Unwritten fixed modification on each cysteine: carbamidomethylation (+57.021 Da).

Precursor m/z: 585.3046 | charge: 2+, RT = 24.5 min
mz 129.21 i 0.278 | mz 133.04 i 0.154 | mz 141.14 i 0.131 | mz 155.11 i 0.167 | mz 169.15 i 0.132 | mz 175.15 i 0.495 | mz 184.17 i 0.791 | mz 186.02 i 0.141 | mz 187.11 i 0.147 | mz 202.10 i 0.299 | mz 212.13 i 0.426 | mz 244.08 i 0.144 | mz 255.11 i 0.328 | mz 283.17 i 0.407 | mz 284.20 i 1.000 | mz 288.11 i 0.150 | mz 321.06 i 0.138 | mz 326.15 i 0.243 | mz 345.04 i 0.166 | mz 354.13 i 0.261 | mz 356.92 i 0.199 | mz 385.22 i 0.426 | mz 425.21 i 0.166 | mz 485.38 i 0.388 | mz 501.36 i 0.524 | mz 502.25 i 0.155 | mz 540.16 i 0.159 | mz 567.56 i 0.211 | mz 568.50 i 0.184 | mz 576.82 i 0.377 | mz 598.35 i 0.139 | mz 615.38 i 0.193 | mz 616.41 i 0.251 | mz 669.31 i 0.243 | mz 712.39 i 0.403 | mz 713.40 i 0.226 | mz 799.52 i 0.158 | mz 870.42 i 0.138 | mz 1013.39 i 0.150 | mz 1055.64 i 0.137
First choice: PGGAAAEDGRLR
Confidence in the match: 0.99
Competing matches: none found
Formula: C47H80N18O17
Calculated monoisotopic mass: 1168.5949 Da
Precursor mass error: -0.2 ppm
Explained intensity: 45%
Source protein: Disks large homolog 2 (Dlg2, Q63622)
Residues: 134-145
Precursor neutral mass: 1168.595 Da
Order not fixed by the main ion series: P1-G2, G9-R10
Assignments: [(184.17, "a3"), (501.36, "y4"), (175.15, "y1"), (212.13, "b3"), (283.17, "b4"), (354.13, "b5"), (616.41, "y5"), (326.15, "a5"), (669.31, "b8"), (155.11, "b2"), (425.21, "b6"), (799.52, "y7-NH3"), (502.25, "y4 iso1"), (288.11, "y2"), (598.35, "y5-H2O"), (870.42, "y8-NH3"), (1055.64, "y11-NH3")]

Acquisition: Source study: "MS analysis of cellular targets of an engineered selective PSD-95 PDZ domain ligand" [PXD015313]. The sample material stems from Rattus norvegicus. The digestion used trypsin. Precursors were fragmented using HCD; instrument: Orbitrap Fusion Lumos. Fragment masses are of low resolution, good to about 0.5 m/z.